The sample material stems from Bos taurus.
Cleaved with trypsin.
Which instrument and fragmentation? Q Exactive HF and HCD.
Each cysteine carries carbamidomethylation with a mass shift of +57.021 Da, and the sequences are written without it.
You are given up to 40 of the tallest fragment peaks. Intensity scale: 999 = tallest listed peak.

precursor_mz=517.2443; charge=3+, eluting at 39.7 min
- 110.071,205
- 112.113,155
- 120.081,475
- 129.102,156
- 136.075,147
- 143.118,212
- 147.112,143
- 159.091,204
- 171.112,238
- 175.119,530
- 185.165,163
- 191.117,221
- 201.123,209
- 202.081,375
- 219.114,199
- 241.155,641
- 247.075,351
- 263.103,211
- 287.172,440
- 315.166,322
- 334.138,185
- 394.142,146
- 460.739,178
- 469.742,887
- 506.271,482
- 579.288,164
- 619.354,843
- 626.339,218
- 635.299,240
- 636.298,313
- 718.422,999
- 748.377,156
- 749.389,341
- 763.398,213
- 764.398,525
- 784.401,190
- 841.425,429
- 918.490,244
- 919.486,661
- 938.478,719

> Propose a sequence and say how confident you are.
MDFAFPGSANSLHR
Estimated confidence: secure

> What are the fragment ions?
y1 (175.12), y5 (626.34), y7 (784.40), y8 (841.43), y9 (938.48), y9++ (469.74), b2 (247.08), b3 (394.14), y9-H2O++ (460.74), int NSL (315.17), int DFA (334.14), imm. H (110.07), imm. F (120.08)

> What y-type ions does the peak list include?
y1, y5, y7, y8 and y9.

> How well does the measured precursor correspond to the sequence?
The mass error is -2.1 ppm, as the calculated m/z is 517.2454.

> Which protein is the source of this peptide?
Integrin beta (ITGB4, E1B864), residues 1441 to 1454.

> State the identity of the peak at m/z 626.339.
The m/z 626.339 peak is y5, meaning the last 5 residues (NSLHR), charge 1+.